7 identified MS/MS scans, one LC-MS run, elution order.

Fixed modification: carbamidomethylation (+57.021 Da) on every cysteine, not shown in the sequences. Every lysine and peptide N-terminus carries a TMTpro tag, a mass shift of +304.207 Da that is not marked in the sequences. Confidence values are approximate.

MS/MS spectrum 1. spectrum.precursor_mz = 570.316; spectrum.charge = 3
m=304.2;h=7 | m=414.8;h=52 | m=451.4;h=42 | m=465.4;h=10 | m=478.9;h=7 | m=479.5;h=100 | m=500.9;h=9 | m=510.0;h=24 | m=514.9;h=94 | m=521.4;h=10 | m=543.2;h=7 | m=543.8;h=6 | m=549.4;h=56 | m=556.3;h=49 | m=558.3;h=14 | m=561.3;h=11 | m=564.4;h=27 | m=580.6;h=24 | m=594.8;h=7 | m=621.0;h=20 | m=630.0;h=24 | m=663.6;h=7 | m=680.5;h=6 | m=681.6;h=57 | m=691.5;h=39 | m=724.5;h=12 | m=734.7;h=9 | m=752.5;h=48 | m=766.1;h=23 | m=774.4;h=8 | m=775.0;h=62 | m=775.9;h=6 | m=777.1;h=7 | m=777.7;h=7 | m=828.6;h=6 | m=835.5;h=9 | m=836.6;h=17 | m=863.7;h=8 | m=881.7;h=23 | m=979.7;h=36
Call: SEGIHEATEK - 0.99
Theoretical neutral mass: 1707.9289 Da
Matched intensity: 61%
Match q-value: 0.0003
Neutral mass: 1707.926 Da
Annotation: 414.8 is b5^2+, 451.4 is y1, 479.5 is b6^2+, 500.9 is y6-H2O^2+, 510.0 is y6^2+, 514.9 is b7^2+, 521.4 is b2, 564.4 is prec-H2O^3+, 580.6 is y2, 621.0 is b9-H2O^2+, 630.0 is b9^2+, 681.6 is y3, 691.5 is b4, 734.7 is y4-H2O, 752.5 is y4, 828.6 is b5, 881.7 is y5

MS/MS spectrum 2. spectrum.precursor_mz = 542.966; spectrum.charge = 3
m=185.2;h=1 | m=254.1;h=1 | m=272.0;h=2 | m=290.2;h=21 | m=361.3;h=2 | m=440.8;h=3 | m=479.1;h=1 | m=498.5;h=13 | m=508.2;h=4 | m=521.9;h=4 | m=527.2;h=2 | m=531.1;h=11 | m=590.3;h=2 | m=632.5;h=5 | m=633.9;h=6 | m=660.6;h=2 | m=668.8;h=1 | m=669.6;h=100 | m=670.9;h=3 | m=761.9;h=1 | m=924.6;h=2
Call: EEKPSSAPSS - 0.98
Theoretical neutral mass: 1625.8758 Da
Matched intensity: 78%
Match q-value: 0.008
Neutral mass: 1625.876 Da
Annotation: 290.2 is y3, 361.3 is y4, 498.5 is b3^2+, 632.5 is y7, 633.9 is b6^2+, 669.6 is b7^2+

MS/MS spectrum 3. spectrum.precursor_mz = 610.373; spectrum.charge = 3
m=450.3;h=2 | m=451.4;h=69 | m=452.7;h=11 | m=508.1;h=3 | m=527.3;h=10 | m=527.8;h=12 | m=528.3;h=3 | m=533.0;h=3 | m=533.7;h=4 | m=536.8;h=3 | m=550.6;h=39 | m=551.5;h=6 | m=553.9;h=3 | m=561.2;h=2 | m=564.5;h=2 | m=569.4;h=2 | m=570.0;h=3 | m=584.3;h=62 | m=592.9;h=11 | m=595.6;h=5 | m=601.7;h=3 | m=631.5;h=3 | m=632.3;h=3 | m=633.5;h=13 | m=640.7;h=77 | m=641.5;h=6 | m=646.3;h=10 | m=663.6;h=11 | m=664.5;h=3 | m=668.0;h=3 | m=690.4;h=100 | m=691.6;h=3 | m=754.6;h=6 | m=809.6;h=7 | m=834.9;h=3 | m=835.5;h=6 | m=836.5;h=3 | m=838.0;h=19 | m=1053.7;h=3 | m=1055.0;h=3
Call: TGYLEQGLLVK - 0.90
Theoretical neutral mass: 1828.0955 Da
Matched intensity: 70%
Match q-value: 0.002
Neutral mass: 1828.097 Da
Annotation: 451.4 is y1, 527.3 is b7^2+, 550.6 is y2, 551.5 is y2 iso1, 584.3 is b8^2+, 640.7 is b9^2+, 663.6 is y3, 664.5 is y3 iso1, 690.4 is b10^2+, 1053.7 is b7

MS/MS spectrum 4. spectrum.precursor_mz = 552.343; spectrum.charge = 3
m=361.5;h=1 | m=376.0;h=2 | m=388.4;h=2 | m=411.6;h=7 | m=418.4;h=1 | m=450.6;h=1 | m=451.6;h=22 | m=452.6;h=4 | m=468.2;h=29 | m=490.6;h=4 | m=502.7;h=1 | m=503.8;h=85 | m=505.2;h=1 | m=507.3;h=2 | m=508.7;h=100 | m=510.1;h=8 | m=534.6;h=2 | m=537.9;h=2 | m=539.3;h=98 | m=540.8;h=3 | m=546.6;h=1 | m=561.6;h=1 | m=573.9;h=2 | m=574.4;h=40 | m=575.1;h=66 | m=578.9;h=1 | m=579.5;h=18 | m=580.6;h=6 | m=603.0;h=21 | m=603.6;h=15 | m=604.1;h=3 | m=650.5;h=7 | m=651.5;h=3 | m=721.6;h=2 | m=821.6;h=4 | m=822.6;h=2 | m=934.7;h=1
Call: LFNAALAAAGK - 0.99
Theoretical neutral mass: 1654.0063 Da
Matched intensity: 78%
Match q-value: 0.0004
Neutral mass: 1654.007 Da
Annotation: 411.6 is b5^2+, 451.6 is y1, 452.6 is y1 iso1, 468.2 is b6^2+, 503.8 is b7^2+, 508.7 is y2, 539.3 is b8^2+, 574.4 is b9^2+, 579.5 is y3, 580.6 is y3 iso1, 603.0 is b10^2+, 650.5 is y4, 721.6 is y5, 821.6 is b5, 822.6 is b5 iso1, 934.7 is b6

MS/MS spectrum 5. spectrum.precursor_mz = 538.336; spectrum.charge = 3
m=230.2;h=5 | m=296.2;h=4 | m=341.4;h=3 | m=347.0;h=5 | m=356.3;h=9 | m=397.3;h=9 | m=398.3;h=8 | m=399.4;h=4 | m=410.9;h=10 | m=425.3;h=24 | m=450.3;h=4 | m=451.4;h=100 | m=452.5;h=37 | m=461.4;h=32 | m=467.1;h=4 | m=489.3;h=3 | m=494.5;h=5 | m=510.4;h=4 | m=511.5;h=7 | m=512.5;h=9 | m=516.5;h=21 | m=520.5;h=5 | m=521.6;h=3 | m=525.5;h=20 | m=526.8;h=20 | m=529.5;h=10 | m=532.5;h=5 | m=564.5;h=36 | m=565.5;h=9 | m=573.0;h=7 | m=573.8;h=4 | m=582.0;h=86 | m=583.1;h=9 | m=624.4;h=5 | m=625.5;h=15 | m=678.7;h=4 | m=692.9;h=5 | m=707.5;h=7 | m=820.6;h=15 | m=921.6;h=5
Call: LMSALTQLK - 0.99
Theoretical neutral mass: 1611.9879 Da
Matched intensity: 70%
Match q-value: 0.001
Neutral mass: 1611.986 Da
Annotation: 347.0 is y3^2+, 397.3 is y4^2+, 410.9 is b5^2+, 451.4 is y1, 452.5 is y1 iso1, 461.4 is b6^2+, 489.3 is y6^2+, 516.5 is b7-H2O^2+, 525.5 is b7^2+, 564.5 is y2, 565.5 is y2 iso1, 573.0 is b8-H2O^2+, 582.0 is b8^2+, 707.5 is b4, 820.6 is b5, 921.6 is b6

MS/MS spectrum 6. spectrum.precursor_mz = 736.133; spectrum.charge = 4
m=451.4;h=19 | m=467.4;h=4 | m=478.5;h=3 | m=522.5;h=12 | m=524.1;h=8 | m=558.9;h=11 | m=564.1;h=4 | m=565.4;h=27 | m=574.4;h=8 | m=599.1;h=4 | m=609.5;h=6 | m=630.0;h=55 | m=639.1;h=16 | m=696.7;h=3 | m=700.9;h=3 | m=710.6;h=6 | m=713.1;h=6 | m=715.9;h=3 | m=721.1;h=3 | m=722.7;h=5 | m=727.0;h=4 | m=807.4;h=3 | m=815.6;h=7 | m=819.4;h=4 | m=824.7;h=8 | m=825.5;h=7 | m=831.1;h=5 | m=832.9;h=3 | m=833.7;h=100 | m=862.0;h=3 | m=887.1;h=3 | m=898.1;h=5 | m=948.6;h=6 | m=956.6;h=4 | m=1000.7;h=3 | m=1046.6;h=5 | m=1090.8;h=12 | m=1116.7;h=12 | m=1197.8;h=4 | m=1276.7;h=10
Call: FASYCLTEPGSGSDAASLLTSAK - 0.90
Theoretical neutral mass: 2940.5036 Da
Matched intensity: 66%
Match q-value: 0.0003
Neutral mass: 2940.503 Da
Annotation: 451.4 is y1, 522.5 is y2, 574.4 is b7^2+, 609.5 is y3, 630.0 is b8-H2O^2+, 639.1 is b8^2+, 710.6 is y4, 713.1 is y12^2+, 824.7 is y15-H2O^2+, 833.7 is y15^2+, 898.1 is y16^2+, 948.6 is y17^2+, 1046.6 is b6, 1116.7 is b19^2+, 1276.7 is b8

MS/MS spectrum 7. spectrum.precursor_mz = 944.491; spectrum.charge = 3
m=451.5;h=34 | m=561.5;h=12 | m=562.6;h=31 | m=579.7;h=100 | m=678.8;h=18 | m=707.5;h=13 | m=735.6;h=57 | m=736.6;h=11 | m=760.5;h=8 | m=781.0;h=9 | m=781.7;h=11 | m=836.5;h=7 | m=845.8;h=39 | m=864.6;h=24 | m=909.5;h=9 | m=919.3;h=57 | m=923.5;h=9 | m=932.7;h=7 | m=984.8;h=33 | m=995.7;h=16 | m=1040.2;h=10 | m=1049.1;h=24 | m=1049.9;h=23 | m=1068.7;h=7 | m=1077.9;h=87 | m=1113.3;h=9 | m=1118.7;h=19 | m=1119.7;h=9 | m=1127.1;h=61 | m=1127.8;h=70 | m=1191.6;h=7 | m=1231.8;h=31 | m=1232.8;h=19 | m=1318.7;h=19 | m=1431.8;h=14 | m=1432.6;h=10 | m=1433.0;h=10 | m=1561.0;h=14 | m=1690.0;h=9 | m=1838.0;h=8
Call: IDINGDGELSLEEFMEGVQK - 0.99
Theoretical neutral mass: 2830.4556 Da
Matched intensity: 78%
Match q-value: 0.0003
Neutral mass: 2830.451 Da
Annotation: 451.5 is y1, 561.5 is y2-H2O, 579.7 is y2, 707.5 is b11-H2O^2+, 735.6 is y4, 736.6 is y4 iso1, 760.5 is b4, 781.0 is b12^2+, 836.5 is b13-H2O^2+, 845.8 is b13^2+, 864.6 is y5, 919.3 is b14^2+, 932.7 is b6, 984.8 is b15^2+, 995.7 is y6, 1040.2 is b16-H2O^2+, 1049.1 is b16^2+, 1068.7 is b17-H2O^2+, 1077.9 is b17^2+, 1118.7 is b8, 1119.7 is b8 iso1, 1127.1 is b18^2+, 1191.6 is b19^2+, 1231.8 is b9, 1232.8 is b9 iso1, 1318.7 is b10, 1431.8 is b11, 1561.0 is b12, 1690.0 is b13

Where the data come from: The sample is from Mus musculus. Digest: trypsin. The mass spectrometer used was Orbitrap Eclipse, with CID as the fragmentation method. Fragment tolerance: 0.5 m/z.